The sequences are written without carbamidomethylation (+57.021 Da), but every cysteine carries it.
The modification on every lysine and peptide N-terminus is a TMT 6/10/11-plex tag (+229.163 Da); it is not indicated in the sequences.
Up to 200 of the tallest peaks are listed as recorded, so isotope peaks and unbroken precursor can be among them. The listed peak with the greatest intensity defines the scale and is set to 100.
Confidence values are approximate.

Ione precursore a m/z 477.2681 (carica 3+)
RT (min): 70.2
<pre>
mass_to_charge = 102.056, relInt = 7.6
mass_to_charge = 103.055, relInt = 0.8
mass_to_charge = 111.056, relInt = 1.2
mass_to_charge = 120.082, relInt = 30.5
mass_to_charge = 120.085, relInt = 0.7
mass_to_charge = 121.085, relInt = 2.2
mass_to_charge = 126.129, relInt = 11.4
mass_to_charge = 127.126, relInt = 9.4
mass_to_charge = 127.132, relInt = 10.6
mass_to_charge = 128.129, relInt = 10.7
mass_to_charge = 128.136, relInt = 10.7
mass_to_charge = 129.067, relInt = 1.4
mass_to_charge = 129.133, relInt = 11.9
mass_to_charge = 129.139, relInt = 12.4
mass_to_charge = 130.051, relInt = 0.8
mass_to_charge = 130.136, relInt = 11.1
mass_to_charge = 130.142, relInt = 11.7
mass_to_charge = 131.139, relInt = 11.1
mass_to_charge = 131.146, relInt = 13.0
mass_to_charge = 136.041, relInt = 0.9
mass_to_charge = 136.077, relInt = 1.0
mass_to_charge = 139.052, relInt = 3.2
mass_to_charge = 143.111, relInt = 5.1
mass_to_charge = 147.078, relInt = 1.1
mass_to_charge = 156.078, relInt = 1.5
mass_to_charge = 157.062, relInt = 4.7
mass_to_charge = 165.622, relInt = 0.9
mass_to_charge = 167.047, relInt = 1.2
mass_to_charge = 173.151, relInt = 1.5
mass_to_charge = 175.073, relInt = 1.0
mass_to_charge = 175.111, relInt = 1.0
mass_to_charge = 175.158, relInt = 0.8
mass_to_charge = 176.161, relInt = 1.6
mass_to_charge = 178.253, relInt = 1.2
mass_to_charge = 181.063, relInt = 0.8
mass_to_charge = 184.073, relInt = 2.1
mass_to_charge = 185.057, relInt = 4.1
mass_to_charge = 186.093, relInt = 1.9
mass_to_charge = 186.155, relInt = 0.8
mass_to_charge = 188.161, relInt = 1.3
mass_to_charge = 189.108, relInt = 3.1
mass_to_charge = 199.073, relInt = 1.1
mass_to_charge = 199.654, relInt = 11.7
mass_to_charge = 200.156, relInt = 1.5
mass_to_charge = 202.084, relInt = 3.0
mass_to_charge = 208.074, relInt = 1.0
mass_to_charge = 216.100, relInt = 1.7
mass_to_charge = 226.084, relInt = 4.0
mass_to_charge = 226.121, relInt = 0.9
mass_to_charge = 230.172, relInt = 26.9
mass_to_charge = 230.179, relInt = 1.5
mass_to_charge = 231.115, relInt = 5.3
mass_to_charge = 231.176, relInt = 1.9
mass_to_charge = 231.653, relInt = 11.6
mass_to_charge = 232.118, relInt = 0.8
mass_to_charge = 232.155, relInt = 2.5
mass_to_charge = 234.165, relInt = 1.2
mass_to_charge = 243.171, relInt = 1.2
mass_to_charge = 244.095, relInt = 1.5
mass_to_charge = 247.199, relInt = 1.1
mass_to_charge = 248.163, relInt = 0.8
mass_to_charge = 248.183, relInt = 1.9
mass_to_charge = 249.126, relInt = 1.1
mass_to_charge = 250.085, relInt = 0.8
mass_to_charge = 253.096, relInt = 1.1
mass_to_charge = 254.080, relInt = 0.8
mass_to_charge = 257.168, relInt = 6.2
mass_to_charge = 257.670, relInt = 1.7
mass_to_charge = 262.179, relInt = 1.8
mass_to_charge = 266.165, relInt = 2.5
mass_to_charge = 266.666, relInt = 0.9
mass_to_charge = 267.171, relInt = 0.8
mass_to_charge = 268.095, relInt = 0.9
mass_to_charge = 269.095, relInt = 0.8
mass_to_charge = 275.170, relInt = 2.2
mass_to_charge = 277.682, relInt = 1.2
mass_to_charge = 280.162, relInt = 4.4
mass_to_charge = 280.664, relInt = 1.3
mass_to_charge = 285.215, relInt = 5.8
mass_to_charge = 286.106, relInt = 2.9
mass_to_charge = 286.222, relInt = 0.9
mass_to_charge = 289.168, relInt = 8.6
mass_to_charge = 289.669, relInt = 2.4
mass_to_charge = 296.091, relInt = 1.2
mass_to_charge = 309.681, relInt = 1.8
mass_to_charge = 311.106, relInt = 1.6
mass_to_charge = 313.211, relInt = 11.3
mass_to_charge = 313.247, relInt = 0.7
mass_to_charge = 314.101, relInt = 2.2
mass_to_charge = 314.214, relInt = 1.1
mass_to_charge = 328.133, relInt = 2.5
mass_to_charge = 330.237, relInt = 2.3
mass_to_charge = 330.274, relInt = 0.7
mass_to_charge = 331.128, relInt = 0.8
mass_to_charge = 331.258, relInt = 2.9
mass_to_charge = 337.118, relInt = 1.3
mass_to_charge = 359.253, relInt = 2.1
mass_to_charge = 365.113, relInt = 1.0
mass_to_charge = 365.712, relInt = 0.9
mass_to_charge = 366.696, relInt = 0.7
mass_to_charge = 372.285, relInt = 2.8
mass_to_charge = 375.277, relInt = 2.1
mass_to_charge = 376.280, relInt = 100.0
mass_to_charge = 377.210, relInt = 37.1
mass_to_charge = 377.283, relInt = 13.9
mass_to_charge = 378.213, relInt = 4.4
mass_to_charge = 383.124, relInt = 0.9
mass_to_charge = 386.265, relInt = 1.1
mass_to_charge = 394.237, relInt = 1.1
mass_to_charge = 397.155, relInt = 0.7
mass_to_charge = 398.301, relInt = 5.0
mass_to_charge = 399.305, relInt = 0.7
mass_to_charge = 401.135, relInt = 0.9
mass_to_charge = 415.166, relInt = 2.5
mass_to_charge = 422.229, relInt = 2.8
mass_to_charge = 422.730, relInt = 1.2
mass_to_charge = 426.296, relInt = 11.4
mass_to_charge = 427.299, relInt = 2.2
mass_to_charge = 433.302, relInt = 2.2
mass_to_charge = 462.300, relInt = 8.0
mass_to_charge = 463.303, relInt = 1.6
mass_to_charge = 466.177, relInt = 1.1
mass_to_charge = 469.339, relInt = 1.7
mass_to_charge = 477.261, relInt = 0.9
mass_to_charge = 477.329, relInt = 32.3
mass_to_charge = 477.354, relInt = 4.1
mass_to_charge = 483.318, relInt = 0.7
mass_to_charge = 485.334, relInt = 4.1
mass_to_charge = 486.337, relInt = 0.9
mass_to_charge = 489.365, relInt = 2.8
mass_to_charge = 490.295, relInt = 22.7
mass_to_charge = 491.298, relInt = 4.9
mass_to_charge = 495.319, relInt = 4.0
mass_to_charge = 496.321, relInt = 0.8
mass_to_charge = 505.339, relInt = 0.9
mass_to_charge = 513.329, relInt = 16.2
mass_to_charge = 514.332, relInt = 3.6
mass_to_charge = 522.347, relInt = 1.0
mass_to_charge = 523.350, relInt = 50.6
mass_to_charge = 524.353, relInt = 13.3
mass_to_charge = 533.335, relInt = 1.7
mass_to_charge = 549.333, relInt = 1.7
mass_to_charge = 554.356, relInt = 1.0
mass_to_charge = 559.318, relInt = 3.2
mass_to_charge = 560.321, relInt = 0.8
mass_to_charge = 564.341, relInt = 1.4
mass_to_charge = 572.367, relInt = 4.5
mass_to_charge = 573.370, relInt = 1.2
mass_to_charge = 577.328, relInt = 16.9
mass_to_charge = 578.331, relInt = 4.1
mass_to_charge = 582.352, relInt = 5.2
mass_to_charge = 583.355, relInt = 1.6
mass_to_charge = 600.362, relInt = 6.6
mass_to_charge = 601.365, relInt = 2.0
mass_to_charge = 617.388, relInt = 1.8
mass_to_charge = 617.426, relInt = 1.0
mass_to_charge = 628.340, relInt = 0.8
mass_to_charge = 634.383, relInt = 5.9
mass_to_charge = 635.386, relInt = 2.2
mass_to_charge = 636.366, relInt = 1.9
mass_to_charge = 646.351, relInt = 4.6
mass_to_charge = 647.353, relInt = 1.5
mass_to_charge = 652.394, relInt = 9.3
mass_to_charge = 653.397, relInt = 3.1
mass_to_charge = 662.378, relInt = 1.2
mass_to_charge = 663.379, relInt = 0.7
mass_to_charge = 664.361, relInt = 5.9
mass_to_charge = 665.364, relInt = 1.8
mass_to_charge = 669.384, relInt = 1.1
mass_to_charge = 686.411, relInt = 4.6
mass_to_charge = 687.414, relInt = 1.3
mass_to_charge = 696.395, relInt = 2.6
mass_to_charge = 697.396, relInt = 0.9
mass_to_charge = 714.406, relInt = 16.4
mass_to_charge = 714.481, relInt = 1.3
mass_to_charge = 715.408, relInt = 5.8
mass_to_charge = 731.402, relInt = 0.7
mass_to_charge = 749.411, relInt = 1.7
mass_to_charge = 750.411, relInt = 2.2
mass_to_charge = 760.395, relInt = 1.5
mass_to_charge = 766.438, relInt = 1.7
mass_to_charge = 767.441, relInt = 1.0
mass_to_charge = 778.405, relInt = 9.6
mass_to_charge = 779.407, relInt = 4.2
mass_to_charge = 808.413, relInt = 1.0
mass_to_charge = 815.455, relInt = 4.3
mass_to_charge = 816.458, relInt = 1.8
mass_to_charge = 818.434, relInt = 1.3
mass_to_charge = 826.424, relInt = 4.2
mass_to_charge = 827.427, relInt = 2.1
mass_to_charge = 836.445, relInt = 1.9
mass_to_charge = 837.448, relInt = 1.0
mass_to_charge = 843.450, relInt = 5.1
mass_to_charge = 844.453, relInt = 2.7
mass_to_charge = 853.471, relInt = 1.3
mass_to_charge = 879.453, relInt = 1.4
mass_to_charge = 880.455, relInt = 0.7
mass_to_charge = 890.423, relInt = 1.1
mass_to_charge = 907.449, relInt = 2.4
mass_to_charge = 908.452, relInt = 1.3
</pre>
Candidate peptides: {"M(+15.99)ISSNEFK": 0.99}
Modified residues: oxidation on M1
Calculated monoisotopic mass: 1428.7688 Da
Backbone bonds with an ion: 7 of 7
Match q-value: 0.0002
Observed mass: 1428.782 Da
Order not shown by the fragments: none
Identified fragments: 376.280 y1, 523.350 y2, 377.210 b1, 120.082 Imm-F, 230.172 tag ion, 490.295 b2, 577.328 b3, 714.406 b5-CH4SO, 513.329 b3-CH4SO, 377.283 y1 isotope, 524.353 y2 isotope, 131.146 tag reporter, 129.139 tag reporter, 129.133 tag reporter, 130.142 tag reporter, 426.296 b2-CH4SO, 126.129 tag reporter, 131.139 tag reporter, 130.136 tag reporter, 128.129 tag reporter, 128.136 tag reporter, 127.132 tag reporter, 778.405 b5, 127.126 tag reporter, 652.394 y3, 462.300 a2, 102.056 Imm-E, 600.362 b4-CH4SO, 664.361 b4, 634.383 y3-H2O, 715.408 b5-CH4SO isotope, 843.450 b6-CH4SO, 491.298 b2 isotope, 157.062 internal SS-H2O, 646.351 b4-H2O, 378.213 b1 isotope, 779.407 b5 isotope, 578.331 b3 isotope, 226.084 internal NE-H2O, 514.332 b3-CH4SO isotope, 559.318 b3-H2O, 653.397 y3 isotope, 202.084 internal SN, 844.453 b6-CH4SO isotope, 907.449 b6, 121.085 Imm-F isotope, 750.411 a5, 635.386 y3-H2O isotope, 427.299 b2-CH4SO isotope, 184.073 internal SN-H2O, 359.253 y1-NH3, 601.365 b4-CH4SO isotope, 836.445 y5-NH3, 231.176 tag ion isotope, 636.366 a4, 665.364 b4 isotope, 262.179 y2++, 216.100 internal NE-CO, 549.333 a3, 749.411 y4-NH3, 766.438 y4, 463.303 a2 isotope, 647.353 b4-H2O isotope, 244.095 internal NE, 760.395 b5-H2O, 879.453 a6, 853.471 y5, 908.452 b6 isotope, 147.078 internal SS-CO, 890.423 b6-NH3, 837.448 y5-NH3 isotope, 175.073 internal SS, 767.441 y4 isotope, 505.339 y2-H2O, 560.321 b3-H2O isotope, 331.128 internal SNE, 880.455 a6 isotope

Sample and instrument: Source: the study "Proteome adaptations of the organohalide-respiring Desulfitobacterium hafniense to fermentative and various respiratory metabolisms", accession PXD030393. The sample was sourced from Desulfitobacterium hafniense DCB-2. The sample: strain: DCB-2; material: cells; extract: OFF-Gel peptide fraction; fraction: 07. The digesting enzyme was trypsin. The instrument was Orbitrap Fusion Lumos, and the fragmentation method was HCD.